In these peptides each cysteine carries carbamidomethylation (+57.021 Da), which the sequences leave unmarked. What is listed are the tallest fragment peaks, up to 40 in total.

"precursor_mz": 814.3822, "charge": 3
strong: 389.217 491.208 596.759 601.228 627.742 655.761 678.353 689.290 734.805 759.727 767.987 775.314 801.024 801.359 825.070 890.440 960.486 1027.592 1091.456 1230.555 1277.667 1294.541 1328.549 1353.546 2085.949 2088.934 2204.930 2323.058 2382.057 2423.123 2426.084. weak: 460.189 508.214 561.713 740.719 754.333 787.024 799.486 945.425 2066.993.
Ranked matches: none found

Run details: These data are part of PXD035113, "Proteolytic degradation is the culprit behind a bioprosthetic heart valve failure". Origin (species): Homo sapiens. The sample was digested using trypsin. The measurements were made on maXis.